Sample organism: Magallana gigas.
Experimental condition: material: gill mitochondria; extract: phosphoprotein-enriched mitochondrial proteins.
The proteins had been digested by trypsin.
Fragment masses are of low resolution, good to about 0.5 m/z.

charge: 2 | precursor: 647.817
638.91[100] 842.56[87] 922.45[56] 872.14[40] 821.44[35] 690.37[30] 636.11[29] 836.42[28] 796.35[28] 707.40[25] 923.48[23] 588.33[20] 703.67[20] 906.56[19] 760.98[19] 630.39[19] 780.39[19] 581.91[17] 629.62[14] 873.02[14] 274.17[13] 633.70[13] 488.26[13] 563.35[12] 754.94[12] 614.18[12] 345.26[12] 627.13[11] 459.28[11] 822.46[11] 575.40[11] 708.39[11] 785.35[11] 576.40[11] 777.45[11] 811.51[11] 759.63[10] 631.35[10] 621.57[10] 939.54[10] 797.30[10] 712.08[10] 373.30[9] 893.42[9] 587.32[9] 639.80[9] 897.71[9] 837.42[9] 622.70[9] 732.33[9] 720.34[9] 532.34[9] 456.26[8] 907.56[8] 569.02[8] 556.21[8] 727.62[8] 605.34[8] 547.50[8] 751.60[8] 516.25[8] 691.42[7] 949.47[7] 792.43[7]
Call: TGDVTMDSSLIR [0.99]
Modified residues: none
Monoisotopic mass: 1293.6235 Da
Share of listed intensity explained: 34%
Backbone bonds with an ion: 7 of 11
Annotation:
638.91[100][precursor-H2O++] 842.56[87][n/a] 922.45[56][y8] 872.14[40][n/a] 821.44[35][y7] 690.37[30][y6] 636.11[29][n/a] 836.42[28][n/a] 796.35[28][n/a] 707.40[25][n/a] 923.48[23][y8 13C] 588.33[20][n/a] 703.67[20][n/a] 906.56[19][n/a] 760.98[19][n/a] 630.39[19][n/a] 780.39[19][n/a] 581.91[17][n/a] 629.62[14][n/a] 873.02[14][n/a] 274.17[13][b3] 633.70[13][n/a] 488.26[13][y4] 563.35[12][n/a] 754.94[12][n/a] 614.18[12][n/a] 345.26[12][a4] 627.13[11][n/a] 459.28[11][n/a] 822.46[11][y7 13C] 575.40[11][y5] 708.39[11][n/a] 785.35[11][n/a] 576.40[11][n/a] 777.45[11][n/a] 811.51[11][n/a] 759.63[10][n/a] 631.35[10][n/a] 621.57[10][n/a] 939.54[10][n/a] 797.30[10][n/a] 712.08[10][n/a] 373.30[9][b4] 893.42[9][n/a] 587.32[9][b6-H2O] 639.80[9][n/a] 897.71[9][n/a] 837.42[9][n/a] 622.70[9][n/a] 732.33[9][n/a] 720.34[9][b7] 532.34[9][n/a] 456.26[8][b5-H2O] 907.56[8][n/a] 569.02[8][y10++] 556.21[8][n/a] 727.62[8][n/a] 605.34[8][b6] 547.50[8][n/a] 751.60[8][n/a] 516.25[8][n/a] 691.42[7][y6 13C] 949.47[7][n/a] 792.43[7][n/a]